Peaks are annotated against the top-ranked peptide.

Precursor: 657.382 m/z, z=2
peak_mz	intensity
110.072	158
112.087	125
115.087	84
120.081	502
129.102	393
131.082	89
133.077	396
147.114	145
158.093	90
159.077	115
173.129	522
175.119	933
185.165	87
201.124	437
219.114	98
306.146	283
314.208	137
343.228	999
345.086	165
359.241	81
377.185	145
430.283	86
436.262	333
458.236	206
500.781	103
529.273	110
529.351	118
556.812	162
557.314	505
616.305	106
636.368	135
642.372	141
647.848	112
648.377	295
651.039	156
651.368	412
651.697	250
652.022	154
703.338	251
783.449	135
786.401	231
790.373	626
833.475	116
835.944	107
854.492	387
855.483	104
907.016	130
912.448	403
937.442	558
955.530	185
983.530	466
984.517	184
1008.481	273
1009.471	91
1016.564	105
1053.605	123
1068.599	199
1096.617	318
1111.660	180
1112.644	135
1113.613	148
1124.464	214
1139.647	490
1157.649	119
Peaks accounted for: y1 175.12; y3 359.24; y4 430.28; y5 529.35; y6++ 343.23; y8++ 436.26; y9++ 500.78; b2 201.12; b3 314.21; b9 955.53; b10 1068.60; b11 1139.65; y1-NH3 158.09; y7-NH3 783.45; y8-NH3 854.49; y9-NH3 983.53; y10-NH3 1096.62; a2 173.13; p-H2O++ 648.38; imm R-NH3 112.09
Top hit: SLLEADRVALAR 0.99
Mods: none
Chemical formula: C56H100N18O18
Intensity explained: 41%
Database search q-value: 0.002
Order taken from the database: S1-L2, A5-D6

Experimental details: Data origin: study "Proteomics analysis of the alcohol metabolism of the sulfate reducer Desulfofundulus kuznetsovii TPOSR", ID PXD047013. The biological material was derived from Desulfofundulus sp. TPOSR. The study asks which enzymes a newly isolated thermophilic sulfate reducer uses to oxidise methanol, since its methyl transferase operon is incomplete. Cells were grown with sulfate and methanol, ethanol or lactate as electron donor, in medium with or without cobalt and vitamin B12, and whole-cell proteomes were compared by label-free quantification. The proteins underwent trypsin digestion. Fragmentation by HCD; spectra measured on Orbitrap Exploris 480.